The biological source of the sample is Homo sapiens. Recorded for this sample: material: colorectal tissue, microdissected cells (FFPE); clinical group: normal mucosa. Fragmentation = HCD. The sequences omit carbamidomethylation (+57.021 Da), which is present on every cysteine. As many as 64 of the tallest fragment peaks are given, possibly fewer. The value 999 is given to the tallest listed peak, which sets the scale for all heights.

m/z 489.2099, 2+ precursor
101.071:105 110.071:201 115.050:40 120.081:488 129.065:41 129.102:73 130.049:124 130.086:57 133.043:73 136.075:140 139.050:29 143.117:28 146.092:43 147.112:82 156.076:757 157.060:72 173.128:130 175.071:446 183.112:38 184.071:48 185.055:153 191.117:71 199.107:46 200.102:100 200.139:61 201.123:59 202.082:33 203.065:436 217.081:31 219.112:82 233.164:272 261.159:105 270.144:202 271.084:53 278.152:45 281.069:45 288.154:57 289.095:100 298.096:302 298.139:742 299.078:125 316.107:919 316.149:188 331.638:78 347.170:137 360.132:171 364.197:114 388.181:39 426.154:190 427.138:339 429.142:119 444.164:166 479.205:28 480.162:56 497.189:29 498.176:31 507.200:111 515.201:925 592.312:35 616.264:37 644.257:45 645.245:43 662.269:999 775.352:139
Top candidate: DSLFAQCH - 0.99
PTMs: only the fixed ones
Chemical formula: C41H60N12O14S
Theoretical neutral mass: 976.4073 Da
Error: -2.1 ppm
Share of listed intensity explained: 83%
Bonds covered: 6 of 7
Neutral mass: 976.405 Da
Fragment annotation:
m/z 101.071: imm. Q
m/z 110.071: imm. H
m/z 120.081: imm. F
m/z 133.043: imm. C(cam)
m/z 156.076: y1
m/z 173.128: int. SL-CO
m/z 175.071: a2
m/z 183.112: int. SL-H2O
m/z 185.055: b2-H2O
m/z 191.117: int. FA-CO
m/z 200.102: int. AQ
m/z 201.123: int. SL
m/z 203.065: b2
m/z 219.112: int. FA
m/z 233.164: int. LF-CO
m/z 261.159: int. LF
m/z 288.154: a3
m/z 289.095: int. QC
m/z 298.096: y2-H2O
m/z 298.139: b3-H2O
m/z 316.107: y2
m/z 316.149: b3
m/z 331.638: y5^2+
m/z 347.170: int. FAQ
m/z 360.132: int. AQC
m/z 388.181: y6^2+
m/z 426.154: y3-H2O
m/z 427.138: y3-NH3
m/z 444.164: y3
m/z 497.189: y4-H2O
m/z 498.176: y4-NH3
m/z 507.200: int. FAQC
m/z 515.201: y4
m/z 645.245: y5-NH3
m/z 662.269: y5
m/z 775.352: y6